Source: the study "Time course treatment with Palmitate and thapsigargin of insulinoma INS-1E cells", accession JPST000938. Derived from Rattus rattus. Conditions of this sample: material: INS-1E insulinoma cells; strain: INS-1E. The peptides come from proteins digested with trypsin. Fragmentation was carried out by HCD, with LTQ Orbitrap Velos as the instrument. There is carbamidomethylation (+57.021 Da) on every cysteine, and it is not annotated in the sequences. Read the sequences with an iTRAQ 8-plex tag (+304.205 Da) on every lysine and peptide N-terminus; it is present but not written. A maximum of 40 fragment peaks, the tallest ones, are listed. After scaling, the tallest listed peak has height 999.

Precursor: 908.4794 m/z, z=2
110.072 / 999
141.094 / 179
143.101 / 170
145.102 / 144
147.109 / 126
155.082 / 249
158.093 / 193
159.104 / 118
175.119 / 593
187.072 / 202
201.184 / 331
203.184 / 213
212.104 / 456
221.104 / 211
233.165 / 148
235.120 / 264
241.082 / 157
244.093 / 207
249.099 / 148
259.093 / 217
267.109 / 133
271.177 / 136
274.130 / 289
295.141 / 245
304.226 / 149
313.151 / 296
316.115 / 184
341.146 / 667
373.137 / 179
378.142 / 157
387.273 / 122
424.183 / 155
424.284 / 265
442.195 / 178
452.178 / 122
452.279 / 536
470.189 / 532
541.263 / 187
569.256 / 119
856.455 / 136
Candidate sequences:
1) FLEEHPGGEEVLR, strong
Modified residues: only the fixed ones | Elemental formula: C74[13C]7H126N21[15N]O25 | Calculated monoisotopic mass: 1814.9470 Da | Precursor error: -1.5 ppm | Backbone bonds with an ion: 4 of 12 | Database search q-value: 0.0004
Fragment assignments: 110.07 -> imm. H | 158.09 -> y1-NH3 | 175.12 -> y1 | 212.10 -> int. PGG | 244.09 -> int. GGE | 271.18 -> y2-NH3 | 316.12 -> int. GEE | 341.15 -> int. PGGE | 373.14 -> int. GGEE | 387.27 -> y3 | 424.28 -> a1 | 452.28 -> b1 | 470.19 -> int. PGGEE | 569.26 -> int. PGGEEV | 856.46 -> y8